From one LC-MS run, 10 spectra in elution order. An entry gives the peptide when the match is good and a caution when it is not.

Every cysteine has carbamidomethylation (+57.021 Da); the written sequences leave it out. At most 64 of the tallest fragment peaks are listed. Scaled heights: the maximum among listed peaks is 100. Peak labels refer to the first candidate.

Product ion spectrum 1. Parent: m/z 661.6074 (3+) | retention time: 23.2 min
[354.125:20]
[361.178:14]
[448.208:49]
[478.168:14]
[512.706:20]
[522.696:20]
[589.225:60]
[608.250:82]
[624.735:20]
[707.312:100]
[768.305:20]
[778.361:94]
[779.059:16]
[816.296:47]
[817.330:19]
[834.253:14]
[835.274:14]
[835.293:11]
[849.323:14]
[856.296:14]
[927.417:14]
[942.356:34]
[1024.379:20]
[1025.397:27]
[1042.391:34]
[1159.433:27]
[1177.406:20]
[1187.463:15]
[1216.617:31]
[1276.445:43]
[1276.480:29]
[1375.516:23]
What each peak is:
361.18	y3 +EGR
448.21	y4 +S
608.25	y5 +C
707.31	y6 +V
778.36	y7 +A
849.32	y15 2+
942.36	y17 2+ +GE
1042.39	b10
1276.48	b12 +YA
768.31	b14 2+ +VC
1024.38	b10-H2O
1187.46	b11-H2O
ID: VGEEGHEGCSYAVCSEGR
Confidence: 0.90
Other candidates: n/a
Theoretical neutral mass: 1981.7894 Da
Organism: Mus musculus
Stretches of unproven order: G2-E3, E4-S10, E16-R18

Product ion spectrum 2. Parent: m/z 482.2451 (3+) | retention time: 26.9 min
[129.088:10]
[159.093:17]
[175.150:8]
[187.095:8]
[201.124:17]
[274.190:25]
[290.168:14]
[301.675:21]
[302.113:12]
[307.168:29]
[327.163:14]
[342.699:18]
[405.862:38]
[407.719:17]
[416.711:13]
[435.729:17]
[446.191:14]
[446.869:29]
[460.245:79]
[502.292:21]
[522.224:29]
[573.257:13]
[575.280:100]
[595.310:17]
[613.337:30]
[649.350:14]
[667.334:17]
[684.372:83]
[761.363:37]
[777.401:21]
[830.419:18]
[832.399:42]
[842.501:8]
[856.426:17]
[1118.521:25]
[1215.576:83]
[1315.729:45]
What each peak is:
274.19	y2 +VR
575.28	y5 +DGE
761.36	y6 +W
832.40	y7 +A
416.71	y7 2+
613.34	b5
307.17	b5 2+
684.37	b6 +A
435.73	b7 2+ +W
667.33	b6-NH3
302.11	int. WD
159.09	Imm-W
ID: KQEVQAWDGEVR
Confidence: 0.90
Other candidates: n/a
Theoretical neutral mass: 1443.7106 Da
Organism: Mus musculus
Stretches of unproven order: K1-Q5, D8-E10, V11-R12

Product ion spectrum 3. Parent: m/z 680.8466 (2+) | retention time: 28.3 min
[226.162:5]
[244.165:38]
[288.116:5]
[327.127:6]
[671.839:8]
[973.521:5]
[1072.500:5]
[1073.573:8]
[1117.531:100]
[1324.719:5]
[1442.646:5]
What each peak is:
244.17	y2 +PK
1073.57	y10
288.12	b3 +GET
1117.53	b11
327.13	b4-H2O
671.84	prec-H2O 2+
ID: GETGKNLSSENPK
Confidence: 0.60
Other candidates: n/a

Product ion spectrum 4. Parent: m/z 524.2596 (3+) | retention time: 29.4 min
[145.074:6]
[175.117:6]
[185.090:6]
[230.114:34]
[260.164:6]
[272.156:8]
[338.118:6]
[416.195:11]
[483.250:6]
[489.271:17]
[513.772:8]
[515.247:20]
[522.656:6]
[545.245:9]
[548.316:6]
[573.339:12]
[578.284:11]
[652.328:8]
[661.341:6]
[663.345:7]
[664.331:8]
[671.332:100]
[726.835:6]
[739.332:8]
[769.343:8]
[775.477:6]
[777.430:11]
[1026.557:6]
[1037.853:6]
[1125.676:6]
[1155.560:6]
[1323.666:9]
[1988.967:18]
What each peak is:
175.12	y1 +R
573.34	y5
513.77	y9 2+
1155.56	y10 +E
578.28	y10 2+
671.33	y11 2+ +W
230.11	b2 +TQ
416.20	b3 +W
545.25	b4 +E
1323.67	y11-H2O
726.84	y12-NH3 2+
ID: TQWESTQHGVELR
Confidence: 0.90
Other candidates: n/a
Theoretical neutral mass: 1569.7536 Da
Organism: Mus musculus
Stretches of unproven order: T1-Q2, S5-H8, G9-L12

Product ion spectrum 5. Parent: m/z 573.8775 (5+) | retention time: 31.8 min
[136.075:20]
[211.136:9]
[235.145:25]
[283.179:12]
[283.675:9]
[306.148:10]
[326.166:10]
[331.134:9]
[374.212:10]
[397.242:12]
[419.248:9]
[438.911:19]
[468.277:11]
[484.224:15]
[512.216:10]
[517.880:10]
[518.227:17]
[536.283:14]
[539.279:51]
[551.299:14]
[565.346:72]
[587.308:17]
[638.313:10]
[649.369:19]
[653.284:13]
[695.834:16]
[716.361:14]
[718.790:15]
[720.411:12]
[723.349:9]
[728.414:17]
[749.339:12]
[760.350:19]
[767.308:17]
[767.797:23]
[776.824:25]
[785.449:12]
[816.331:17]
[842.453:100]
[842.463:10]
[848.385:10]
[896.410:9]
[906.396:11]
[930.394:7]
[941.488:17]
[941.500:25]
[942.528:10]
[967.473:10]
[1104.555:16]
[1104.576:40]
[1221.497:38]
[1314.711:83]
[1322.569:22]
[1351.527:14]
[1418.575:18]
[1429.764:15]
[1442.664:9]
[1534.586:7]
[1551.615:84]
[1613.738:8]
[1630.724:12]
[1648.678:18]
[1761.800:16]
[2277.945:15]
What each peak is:
565.35	y5
283.18	y5 2+
728.41	y6 +Y
842.45	y8 +GG
1104.58	y10 +YV
1314.71	y12 +PI
438.91	y12 3+
1429.76	y13 +D
760.35	b7
518.23	b10 2+ +STS
1221.50	b12 +AD
1322.57	b13 +T
1551.62	b15 +ND
517.88	b15 3+
1648.68	b16 +P
1761.80	b17 +I
930.39	b9-H2O
1418.58	b14-H2O
1534.59	b15-NH3
767.31	b15-H2O 2+
767.80	b15-NH3 2+
816.33	b16-NH3 2+
136.08	Imm-Y
ID: AESPHTHSTSADTNDPIYVGGYPAHIK
Confidence: 0.90
Other candidates: n/a
Theoretical neutral mass: 2864.3365 Da
Organism: Mus musculus
Stretches of unproven order: A1-H7, S8-S10, A11-D12, Y18-V19, P23-K27

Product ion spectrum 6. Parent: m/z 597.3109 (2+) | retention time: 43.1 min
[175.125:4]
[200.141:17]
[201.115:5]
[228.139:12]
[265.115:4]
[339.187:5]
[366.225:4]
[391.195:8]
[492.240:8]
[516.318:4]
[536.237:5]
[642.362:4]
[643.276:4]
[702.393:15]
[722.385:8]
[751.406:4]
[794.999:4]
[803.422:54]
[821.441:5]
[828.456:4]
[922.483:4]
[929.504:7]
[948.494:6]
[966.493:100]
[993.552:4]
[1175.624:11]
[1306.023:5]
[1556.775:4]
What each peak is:
516.32	y4
803.42	y7 +TGE
966.49	y8 +Y
391.20	b3 +NIY
492.24	b4 +T
948.49	y8-H2O
200.14	a2
265.12	int. YT
ID: NIYTGEDILR
Confidence: 0.90
Other candidates: n/a
Theoretical neutral mass: 1192.6088 Da
Stretches of unproven order: N1-I2, G5-E6, D7-R10

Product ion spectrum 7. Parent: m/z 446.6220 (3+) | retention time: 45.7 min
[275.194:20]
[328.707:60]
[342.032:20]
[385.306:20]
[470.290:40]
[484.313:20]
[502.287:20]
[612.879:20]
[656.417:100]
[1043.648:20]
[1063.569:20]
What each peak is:
656.42	y7
328.71	y7 2+
612.88	y13 2+
484.31	b5
ID: LGLSLVVPGGGIKK
Confidence: 0.60
Other candidates: n/a

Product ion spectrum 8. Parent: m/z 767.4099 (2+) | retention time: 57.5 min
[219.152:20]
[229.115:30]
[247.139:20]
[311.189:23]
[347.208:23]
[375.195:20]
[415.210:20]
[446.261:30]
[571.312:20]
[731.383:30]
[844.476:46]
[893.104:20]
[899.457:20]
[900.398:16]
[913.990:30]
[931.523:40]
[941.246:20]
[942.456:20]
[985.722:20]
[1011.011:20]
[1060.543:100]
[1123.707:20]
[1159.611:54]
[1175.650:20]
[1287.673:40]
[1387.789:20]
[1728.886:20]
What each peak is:
731.38	y6
844.48	y7 +L
931.52	y8 +S
1060.54	y9 +E
1287.67	y12 +GAV
247.14	b2 +VF
1159.61	b11
571.31	y10-H2O 2+
219.15	a2
ID: VFGAVESLENLEVK
Confidence: 0.90
Other candidates: n/a
Theoretical neutral mass: 1532.8086 Da
Organism: Mus musculus
Stretches of unproven order: V1-F2, G3-V5, E9-L11, E12-K14

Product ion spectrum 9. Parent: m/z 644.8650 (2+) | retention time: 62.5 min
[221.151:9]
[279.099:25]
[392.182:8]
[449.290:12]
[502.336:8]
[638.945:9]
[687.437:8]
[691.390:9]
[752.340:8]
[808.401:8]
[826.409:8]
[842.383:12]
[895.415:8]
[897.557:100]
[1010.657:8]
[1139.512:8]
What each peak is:
502.34	y4
897.56	y8
279.10	b2 +DY
392.18	b3 +I
ID: DYIPLNAILTR
Confidence: 0.90
Other candidates: n/a
Theoretical neutral mass: 1287.7187 Da
Organism: Mus musculus
Stretches of unproven order: D1-Y2, P4-A7, I8-R11

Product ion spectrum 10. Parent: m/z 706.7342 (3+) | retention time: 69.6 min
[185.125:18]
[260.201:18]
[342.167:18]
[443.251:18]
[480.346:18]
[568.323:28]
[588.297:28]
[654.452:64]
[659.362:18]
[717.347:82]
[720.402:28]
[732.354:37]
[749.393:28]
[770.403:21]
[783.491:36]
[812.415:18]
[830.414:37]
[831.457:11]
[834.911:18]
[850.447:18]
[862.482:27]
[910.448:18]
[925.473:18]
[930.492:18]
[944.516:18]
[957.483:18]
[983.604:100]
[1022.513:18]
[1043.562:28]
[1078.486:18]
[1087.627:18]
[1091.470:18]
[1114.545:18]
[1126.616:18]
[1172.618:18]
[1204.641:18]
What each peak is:
260.20	y2 +LK
654.45	y6
783.49	y7 +E
983.60	y9 +SL
185.13	b2 +IA
749.39	b8
862.48	b9 +L
1022.51	b10 +C
732.35	b8-NH3
443.25	int. ISLE
ID: IAGPGPQQLCISLEPALLLK
Confidence: 0.90
Other candidates: n/a
Theoretical neutral mass: 2117.1918 Da
Organism: Mus musculus
Stretches of unproven order: I1-A2, G3-Q8, S12-L13, P15-L18, L19-K20

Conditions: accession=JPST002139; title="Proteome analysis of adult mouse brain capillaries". Source species: Mus musculus. The digest was prepared with trypsin. Measured on TripleTOF 5600.